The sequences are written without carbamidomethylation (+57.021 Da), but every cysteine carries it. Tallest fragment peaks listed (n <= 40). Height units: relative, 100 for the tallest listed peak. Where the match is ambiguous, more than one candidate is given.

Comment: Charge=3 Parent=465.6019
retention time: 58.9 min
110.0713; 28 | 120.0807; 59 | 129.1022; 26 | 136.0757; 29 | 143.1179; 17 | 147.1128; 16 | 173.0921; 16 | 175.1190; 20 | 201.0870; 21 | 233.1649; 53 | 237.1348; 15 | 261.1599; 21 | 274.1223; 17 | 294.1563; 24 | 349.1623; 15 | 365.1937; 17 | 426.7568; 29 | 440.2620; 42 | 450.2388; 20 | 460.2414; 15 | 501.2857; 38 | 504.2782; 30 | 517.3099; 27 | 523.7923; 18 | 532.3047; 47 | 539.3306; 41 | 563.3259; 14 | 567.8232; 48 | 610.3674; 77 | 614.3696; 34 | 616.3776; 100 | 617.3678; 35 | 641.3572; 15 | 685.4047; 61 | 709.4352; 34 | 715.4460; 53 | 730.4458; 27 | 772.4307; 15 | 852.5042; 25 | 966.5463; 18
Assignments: 616.38 y5, 120.08 immonium F, 715.45 y6, 233.16 a2, 567.82 y10^2, 532.30 y9^2, 426.76 y7^2, 110.07 immonium H, 517.31 y4, 852.50 y7, 261.16 b2, 175.12 y1, 523.79 y9-17^2, 966.55 y8, 349.16 int PNH, 641.36 y11^2, 237.13 int HV
Candidate: IFAPNHVVAK(+56.03)SR (confidence 0.75)
Observed mass: 1393.784 Da

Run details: Species in the dataset: Escherichia coli and Homo sapiens. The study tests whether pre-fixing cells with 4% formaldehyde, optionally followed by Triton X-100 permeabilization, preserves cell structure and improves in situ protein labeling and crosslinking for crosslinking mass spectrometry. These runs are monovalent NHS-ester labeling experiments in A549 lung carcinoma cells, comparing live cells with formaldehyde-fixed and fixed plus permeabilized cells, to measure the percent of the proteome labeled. Protein digestion was performed with trypsin. Recorded with HCD fragmentation (instrument: Orbitrap Eclipse).